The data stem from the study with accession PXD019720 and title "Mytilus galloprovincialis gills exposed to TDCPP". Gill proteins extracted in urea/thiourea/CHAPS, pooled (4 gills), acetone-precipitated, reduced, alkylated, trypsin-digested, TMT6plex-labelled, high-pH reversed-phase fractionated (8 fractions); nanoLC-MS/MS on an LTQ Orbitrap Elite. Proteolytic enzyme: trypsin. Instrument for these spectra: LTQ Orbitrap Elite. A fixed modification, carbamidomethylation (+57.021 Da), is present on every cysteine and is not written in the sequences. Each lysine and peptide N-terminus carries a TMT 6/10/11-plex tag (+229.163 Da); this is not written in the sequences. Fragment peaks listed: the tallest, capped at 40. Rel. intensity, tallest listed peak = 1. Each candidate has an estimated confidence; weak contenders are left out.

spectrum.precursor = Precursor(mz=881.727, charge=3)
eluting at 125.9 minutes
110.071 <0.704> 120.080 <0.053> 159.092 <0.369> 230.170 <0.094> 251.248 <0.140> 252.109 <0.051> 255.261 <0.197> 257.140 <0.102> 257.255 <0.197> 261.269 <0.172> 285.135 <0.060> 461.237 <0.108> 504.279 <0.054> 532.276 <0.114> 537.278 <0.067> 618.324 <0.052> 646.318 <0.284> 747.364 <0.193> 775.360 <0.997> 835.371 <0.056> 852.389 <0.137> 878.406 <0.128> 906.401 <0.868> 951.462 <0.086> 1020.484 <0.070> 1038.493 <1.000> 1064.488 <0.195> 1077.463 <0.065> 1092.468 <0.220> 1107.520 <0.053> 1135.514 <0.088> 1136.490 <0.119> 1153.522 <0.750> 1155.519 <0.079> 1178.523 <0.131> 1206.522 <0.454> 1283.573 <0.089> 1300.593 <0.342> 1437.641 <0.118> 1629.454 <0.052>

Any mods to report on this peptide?
Yes, it carries deamidation on N11.

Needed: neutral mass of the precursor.
Multiplying (m/z − 1.00728) by 3 gives a neutral mass of 2642.159 Da.

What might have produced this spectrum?
- ACANEMWNHFN[+0.9840]SVNNSFNTR [0.99]

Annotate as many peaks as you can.
537.278 [y4], 852.389 [y7], 951.462 [y8], 1038.493 [y9], 1153.522 [y10], 1300.593 [y11], 1437.641 [y12], 461.237 [b2], 532.276 [b3], 646.318 [b4], 775.360 [b5], 906.401 [b6], 1206.522 [b8], 835.371 [y7-NH3], 1020.484 [y9-H2O], 1135.514 [y10-H2O], 1136.490 [y10-NH3], 1283.573 [y11-NH3], 504.279 [a3], 618.324 [a4], 747.364 [a5], 878.406 [a6], 1178.523 [a8], 252.109 [internal-NH], 257.140 [internal-HF-CO], 285.135 [internal-HF], 110.071 [imm. H], 120.080 [imm. F], 159.092 [imm. W], 230.170 [intact tag]

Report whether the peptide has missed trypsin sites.
No missed cleavages.

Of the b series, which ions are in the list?
b2, b3, b4, b5, b6 and b8.

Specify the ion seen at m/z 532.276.
What appears at m/z 532.276 is b3, namely the first 3 residues (ACA), charge 1+.